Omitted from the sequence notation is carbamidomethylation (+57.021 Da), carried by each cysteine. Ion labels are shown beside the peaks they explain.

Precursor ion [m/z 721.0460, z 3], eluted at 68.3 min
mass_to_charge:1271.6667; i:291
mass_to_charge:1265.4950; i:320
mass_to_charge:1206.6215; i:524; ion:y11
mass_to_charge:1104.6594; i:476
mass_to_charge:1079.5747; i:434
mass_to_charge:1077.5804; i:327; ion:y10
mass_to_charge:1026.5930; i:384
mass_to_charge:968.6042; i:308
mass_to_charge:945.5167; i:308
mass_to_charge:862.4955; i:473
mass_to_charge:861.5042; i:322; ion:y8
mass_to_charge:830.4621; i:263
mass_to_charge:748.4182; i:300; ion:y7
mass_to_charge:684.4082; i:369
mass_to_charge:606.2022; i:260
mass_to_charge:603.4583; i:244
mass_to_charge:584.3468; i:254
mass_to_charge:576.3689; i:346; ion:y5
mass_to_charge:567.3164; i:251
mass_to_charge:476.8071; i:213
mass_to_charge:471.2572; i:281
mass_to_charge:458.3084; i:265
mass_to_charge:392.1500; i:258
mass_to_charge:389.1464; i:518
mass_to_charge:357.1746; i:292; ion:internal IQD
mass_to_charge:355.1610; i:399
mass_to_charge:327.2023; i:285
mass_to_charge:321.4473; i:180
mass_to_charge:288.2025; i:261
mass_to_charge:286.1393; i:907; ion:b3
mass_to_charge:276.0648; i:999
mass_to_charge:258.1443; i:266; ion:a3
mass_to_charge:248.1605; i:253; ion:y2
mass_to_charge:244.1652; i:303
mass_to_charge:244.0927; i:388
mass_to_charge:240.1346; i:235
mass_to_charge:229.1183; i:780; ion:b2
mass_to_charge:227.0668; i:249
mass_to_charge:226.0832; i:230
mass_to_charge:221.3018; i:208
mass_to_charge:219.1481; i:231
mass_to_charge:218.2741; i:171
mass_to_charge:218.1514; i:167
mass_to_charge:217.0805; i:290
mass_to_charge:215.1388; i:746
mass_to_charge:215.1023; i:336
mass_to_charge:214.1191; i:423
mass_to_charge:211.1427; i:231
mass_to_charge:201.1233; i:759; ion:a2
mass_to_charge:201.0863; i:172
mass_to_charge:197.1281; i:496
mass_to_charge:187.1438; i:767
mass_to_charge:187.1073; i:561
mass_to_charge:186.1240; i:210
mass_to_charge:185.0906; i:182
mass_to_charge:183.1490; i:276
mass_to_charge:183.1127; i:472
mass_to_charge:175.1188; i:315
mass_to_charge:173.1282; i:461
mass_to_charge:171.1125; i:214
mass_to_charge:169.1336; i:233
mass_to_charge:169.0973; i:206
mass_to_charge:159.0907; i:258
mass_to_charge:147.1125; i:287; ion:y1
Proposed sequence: LDGLSIQDLESEIGDKTVTK (90%)
Chemical formula: C92H157N23O36 | Theoretical neutral mass: 2160.1162 Da | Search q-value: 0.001 | From protein: Phenylalanine--tRNA ligase alpha subunit (MMYC01_207074, A0A175VVS0) | Species: Madurella mycetomatis | Observed mass: 2160.116 Da | Residues whose order the peaks leave open: L1-D2, L4-L9, S11-E12, G14-D15, K16-V18

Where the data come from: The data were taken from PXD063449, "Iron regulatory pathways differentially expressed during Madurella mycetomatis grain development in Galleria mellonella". Sample species: Madurella mycetomatis. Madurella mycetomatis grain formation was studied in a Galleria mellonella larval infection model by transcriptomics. Conditions of this sample: strain: MM55; material: mycelia; treatment: iron limitation; time: 7 days; medium: iron-deplete yeast nitrogen base with glucose and glutamine, pH 6.5; extract: SDS lysate, FASP tryptic digest. Peptides were generated by digestion with trypsin. Fragmentation by HCD; spectra measured on Q Exactive.